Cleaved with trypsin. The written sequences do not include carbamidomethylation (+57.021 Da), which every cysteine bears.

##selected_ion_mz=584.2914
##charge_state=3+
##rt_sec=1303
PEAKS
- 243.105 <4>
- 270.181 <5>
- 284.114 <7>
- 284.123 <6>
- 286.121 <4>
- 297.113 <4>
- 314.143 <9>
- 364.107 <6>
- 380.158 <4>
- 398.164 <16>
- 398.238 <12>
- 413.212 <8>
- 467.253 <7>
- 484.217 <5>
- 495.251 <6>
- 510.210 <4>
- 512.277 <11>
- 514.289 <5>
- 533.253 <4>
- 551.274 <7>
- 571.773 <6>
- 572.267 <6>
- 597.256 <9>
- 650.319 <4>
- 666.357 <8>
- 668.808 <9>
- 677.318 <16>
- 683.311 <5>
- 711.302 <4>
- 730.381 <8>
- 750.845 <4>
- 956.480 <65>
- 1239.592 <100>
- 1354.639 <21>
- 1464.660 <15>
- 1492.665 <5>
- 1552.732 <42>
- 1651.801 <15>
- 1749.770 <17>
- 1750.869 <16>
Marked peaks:
* 730.38 = y6
* 956.48 = y8 +PE
* 571.77 = y10²⁺ +GE
* 1239.59 = y11 +P
* 677.32 = y12²⁺ +N
* 1552.73 = y14 +AQ
* 1651.80 = y15 +V
* 551.27 = y15³⁺
* 270.18 = b3 +VVA
* 398.24 = b4 +Q
* 512.28 = b5 +N
* 666.36 = b7 +PG
* 668.81 = y12-NH3²⁺
* 1464.66 = y13-NH3
* 495.25 = b5-NH3
* 1750.87 = parent
* 243.11 = int(QN)
* 284.12 = int(PGE)
* 314.14 = int(AQN)
* 398.16 = int(NPGE)
* 413.21 = int(VAQN)
* 711.30 = int(PEFHQ(deam)A)
Proposed peptides: {"VVAQNPGEPEFHQ(deam)AVK": "90%"}
Modifications: deamidation on Q13 | Calculated monoisotopic mass: 1749.8686 Da | Cleavages seen: 9 of 15 | Measured neutral mass: 1749.852 Da